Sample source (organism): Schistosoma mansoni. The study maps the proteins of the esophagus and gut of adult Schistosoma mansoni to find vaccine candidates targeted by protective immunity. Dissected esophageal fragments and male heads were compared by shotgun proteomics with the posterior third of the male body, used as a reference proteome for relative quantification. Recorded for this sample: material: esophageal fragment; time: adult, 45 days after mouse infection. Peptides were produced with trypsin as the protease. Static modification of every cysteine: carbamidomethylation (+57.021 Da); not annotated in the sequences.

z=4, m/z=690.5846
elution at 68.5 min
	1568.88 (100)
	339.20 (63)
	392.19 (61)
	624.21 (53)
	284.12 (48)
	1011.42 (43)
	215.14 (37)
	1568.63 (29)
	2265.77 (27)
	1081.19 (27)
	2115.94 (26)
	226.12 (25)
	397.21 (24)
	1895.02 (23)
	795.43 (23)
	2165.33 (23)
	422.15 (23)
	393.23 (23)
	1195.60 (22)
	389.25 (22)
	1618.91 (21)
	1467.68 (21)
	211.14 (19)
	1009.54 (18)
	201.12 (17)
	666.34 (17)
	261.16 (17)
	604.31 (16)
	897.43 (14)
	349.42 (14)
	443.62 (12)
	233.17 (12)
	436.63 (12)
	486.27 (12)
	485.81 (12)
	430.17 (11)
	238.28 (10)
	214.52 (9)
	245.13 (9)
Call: SDCNFIFPIQVDQWVDKYDKNK, probability 90%
Elemental formula: C125H183N31O38S; Precursor mass error: +1.2 ppm; Explained intensity: 15%; Bonds covered: 6 of 21; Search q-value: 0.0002; Species: Schistosoma mansoni; Observed mass: 2758.309 Da; Stretches of unproven order: S1-F5, I6-Q13, V15-D16, K17-D19, N21-K22
Peak assignments:
	1568.88 (100) unassigned
	339.20 (63) unassigned
	392.19 (61) unassigned
	624.21 (53) b5
	284.12 (48) unassigned
	1011.42 (43) unassigned
	215.14 (37) unassigned
	1568.63 (29) unassigned
	2265.77 (27) unassigned
	1081.19 (27) unassigned
	2115.94 (26) unassigned
	226.12 (25) unassigned
	397.21 (24) unassigned
	1895.02 (23) unassigned
	795.43 (23) y6
	2165.33 (23) unassigned
	422.15 (23) unassigned
	393.23 (23) unassigned
	1195.60 (22) y9
	389.25 (22) y3
	1618.91 (21) unassigned
	1467.68 (21) unassigned
	211.14 (19) unassigned
	1009.54 (18) y8
	201.12 (17) unassigned
	666.34 (17) unassigned
	261.16 (17) y2
	604.31 (16) unassigned
	897.43 (14) unassigned
	349.42 (14) unassigned
	443.62 (12) unassigned
	233.17 (12) unassigned
	436.63 (12) unassigned
	486.27 (12) unassigned
	485.81 (12) unassigned
	430.17 (11) unassigned
	238.28 (10) unassigned
	214.52 (9) unassigned
	245.13 (9) unassigned